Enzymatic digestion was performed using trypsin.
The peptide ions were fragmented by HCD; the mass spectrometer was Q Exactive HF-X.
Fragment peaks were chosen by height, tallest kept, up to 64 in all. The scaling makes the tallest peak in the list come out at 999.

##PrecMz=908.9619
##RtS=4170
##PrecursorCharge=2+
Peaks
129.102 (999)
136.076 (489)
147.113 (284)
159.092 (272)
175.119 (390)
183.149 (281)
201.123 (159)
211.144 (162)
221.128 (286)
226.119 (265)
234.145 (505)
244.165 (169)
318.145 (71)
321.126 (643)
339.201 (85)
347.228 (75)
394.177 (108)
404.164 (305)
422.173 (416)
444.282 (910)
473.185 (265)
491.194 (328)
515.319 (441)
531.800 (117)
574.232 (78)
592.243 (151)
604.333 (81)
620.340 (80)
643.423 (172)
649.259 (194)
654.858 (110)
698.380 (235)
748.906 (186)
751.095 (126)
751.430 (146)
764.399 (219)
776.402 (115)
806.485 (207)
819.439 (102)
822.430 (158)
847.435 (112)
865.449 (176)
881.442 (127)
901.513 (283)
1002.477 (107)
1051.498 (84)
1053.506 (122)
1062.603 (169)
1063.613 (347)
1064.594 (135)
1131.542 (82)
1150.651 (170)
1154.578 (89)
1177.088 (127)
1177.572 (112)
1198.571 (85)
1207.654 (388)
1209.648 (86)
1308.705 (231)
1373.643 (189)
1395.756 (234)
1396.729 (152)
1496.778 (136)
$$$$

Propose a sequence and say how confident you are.
(+42.01)-MFTSTGSSGLYKAPLSK - 99%

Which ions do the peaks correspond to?
- 129.102: y1-H2O+
- 136.076: imm. Y
- 147.113: y1+
- 183.149: int(PL-CO)
- 201.123: int(LS)
- 211.144: int(PL)
- 234.145: y2+
- 321.126: b2+
- 347.228: y3+
- 394.177: a3+
- 404.164: b3-H2O+
- 422.173: b3+
- 444.282: y4+
- 491.194: b4-H2O+
- 515.319: y5+
- 592.243: b5-H2O+
- 604.333: y12++
- 643.423: y6+
- 649.259: b6-H2O+
- 654.858: y13++
- 698.380: y14++
- 748.906: y15++
- 806.485: y7+
- 822.430: y16++
- 1063.613: y10+
- 1150.651: y11+
- 1207.654: y12+
- 1308.705: y13+
- 1373.643: b13+
- 1395.756: y14+
- 1496.778: y15+

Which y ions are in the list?
y1, y2, y3, y4, y5, y6, y7, y10, y11, y12, y13, y14, y15 and y16.